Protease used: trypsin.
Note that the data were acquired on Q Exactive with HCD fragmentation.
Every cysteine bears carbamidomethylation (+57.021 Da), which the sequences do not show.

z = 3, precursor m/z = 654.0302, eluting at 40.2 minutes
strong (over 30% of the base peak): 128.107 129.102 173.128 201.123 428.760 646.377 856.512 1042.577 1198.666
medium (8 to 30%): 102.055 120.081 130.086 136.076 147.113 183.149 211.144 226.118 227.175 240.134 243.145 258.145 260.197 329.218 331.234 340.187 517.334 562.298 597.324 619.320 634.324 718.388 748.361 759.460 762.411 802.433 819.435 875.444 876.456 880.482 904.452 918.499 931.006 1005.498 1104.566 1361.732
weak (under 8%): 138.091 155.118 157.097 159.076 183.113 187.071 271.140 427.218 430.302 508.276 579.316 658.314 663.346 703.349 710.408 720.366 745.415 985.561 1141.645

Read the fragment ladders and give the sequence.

With a charge of 3+, the precursor at m/z 654.0302 amounts to 1959.069 Da as a neutral molecule.

y ions: C-terminus first, starting mass water plus a proton (19.018):
y1 147.113: +128.095 = K
y2 260.197: +113.084 = L/I
y3 331.234: +71.037 = A
y4 430.302: +99.068 = V
y5 517.334: +87.032 = S
y6 646.377: +129.043 = E
y7 759.460: +113.083 = L/I
y8 856.512: +97.052 = P
y9 985.561: +129.049 = E
y10 1042.577: +57.016 = G
y11 1141.645: +99.068 = V
y12 1198.666: +57.021 = G
y13 1361.732: +163.066 = Y
What is left from the last y ion to MH+: 598.34 = residues left unassigned

b ladder from the N-terminus, baseline proton = 1.007:
b2 201.123: +200.116 = perhaps L/I + S, or T + V (order unknown)
b3 258.145: +57.022 = G
b(n) 762.411: +504.266 = residues left unassigned
b(n) 819.435: +57.024 = G
b(n) 918.499: +99.064 = V
b(n) 1104.566: +186.067 = perhaps W, or A + D, or E + G (order unknown)

Joining the ladders at b 258.145 and y 1361.732: 341.21 = residues left unassigned

What the steps support is (200.116 Da)G(341.21 Da)YGVGEPLESVALK; they leave the rest open. Mass does not tell L from I, so L stands for either.

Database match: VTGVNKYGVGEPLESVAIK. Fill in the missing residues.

VT accounts for the 200.116 gap (calc. 200.116).
VNK accounts for the 341.21 gap (calc. 341.206).
Total: 1959.068 Da calculated, 1959.069 Da from the precursor.

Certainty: confident
Fragment ions:
856.512 → y8
428.760 → y8^2+
173.128 → a2
201.123 → b2
1042.577 → y10
646.377 → y6
129.102 → y1-H2O
1198.666 → y12
759.460 → y7
517.334 → y5
1361.732 → y13
183.149 → internal PL-CO
147.113 → y1
819.435 → b8
243.145 → internal NK
597.324 → internal PLESVA
340.187 → internal EPL
880.482 → y17^2+
331.234 → y3
240.134 → b3-H2O
931.006 → y18^2+
258.145 → b3
211.144 → internal PL
1104.566 → b11
102.055 → Imm-E
260.197 → y2
802.433 → y15^2+
130.086 → y1-NH3
136.076 → Imm-Y
918.499 → b9
762.411 → b7
745.415 → y14^2+
187.071 → internal GE
1141.645 → y11
157.097 → internal GV
430.302 → y4
985.561 → y9
427.218 → internal PLES
159.076 → internal TG
183.113 → b2-H2O
271.140 → internal GVN